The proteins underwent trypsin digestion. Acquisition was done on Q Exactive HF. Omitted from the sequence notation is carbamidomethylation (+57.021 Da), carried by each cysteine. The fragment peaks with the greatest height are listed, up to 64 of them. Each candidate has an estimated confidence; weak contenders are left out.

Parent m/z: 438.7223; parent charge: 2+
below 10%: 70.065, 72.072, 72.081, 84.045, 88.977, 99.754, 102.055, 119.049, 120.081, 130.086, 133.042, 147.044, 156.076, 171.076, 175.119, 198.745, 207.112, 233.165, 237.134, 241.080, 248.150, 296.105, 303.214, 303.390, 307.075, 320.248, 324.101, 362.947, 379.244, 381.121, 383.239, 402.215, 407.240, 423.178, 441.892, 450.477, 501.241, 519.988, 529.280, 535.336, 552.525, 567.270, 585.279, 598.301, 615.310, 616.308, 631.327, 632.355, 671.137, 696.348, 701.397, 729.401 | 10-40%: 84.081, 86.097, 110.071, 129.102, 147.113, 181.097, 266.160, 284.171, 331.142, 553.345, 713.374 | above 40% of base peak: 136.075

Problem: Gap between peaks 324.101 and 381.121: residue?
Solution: The gap comes to 57.020. The residue that fits is glycine (G), residue mass 57.021.

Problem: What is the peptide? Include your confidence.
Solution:
#1 YCGLVHK (99%)

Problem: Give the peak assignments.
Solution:
72.081,imm V
84.081,imm K-NH3
86.097,imm L/I
110.071,imm H
129.102,y1-H2O
130.086,y1-NH3
133.042,imm C(cam)
136.075,imm Y
147.113,y1
237.134,internal VH
266.160,y2-H2O
284.171,y2
296.105,a2
324.101,b2
331.142,internal CGL
381.121,b3
383.239,y3
407.240,internal GLVH
553.345,y5
696.348,y6-NH3
713.374,y6

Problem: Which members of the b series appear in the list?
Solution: b2 and b3.

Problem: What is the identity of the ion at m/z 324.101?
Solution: m/z 324.101 represents b2, namely the first 2 residues (YC), charge 1+.

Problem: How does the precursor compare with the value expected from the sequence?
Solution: Error in ppm: -2.6 (calculated m/z 438.7235).

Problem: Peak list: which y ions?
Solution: y1, y2, y3, y5 and y6.